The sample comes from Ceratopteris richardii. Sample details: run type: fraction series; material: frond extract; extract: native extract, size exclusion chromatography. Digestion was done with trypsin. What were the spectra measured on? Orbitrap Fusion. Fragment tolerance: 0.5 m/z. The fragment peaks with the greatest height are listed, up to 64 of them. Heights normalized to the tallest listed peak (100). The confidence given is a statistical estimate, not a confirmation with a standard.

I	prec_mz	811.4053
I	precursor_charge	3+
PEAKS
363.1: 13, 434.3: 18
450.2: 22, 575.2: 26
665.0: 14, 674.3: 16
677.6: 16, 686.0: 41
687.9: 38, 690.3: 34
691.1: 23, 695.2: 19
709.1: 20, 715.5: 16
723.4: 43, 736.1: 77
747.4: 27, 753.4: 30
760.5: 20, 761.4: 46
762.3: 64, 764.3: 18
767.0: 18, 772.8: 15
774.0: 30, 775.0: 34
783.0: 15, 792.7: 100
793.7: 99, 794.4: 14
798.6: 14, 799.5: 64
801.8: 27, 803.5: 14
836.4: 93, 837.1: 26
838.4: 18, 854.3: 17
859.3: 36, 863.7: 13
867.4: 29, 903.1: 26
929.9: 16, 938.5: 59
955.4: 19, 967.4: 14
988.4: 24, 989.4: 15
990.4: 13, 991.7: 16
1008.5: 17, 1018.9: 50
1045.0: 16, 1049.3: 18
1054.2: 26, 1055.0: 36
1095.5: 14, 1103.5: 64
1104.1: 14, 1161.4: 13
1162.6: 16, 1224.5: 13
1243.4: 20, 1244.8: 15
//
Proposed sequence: IIVAC[+57.0215]AAGGTM[+15.9949]KPSANLADGQQSR (prob. 99%)
PTMs: carbamidomethylation on C5 and oxidation on M11 | Chemical formula: C99H170N32O35S2 | Calculated monoisotopic mass: 2431.1948 Da | Precursor error: -0.3 ppm | Explained intensity: 35% | Backbone bonds with an ion: 11 of 23 | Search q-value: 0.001 | Protein's organism: Ceratopteris richardii | Neutral mass: 2431.194 Da
Peak annotations: 575.2 (y(5)), 690.3 (y(6)), 723.4 (b(15)^2+), 736.1 (y(22)^3+), 761.4 (y(7)), 774.0 (y(23)^3+), 836.4 (b(17)^2+), 867.4 (y(17)^2+), 903.1 (y(18)^2+), 938.5 (y(19)^2+), 988.4 (y(9)), 989.4 (y(9) isotope), 1018.9 (y(20)^2+), 1054.2 (y(21)^2+), 1103.5 (y(22)^2+)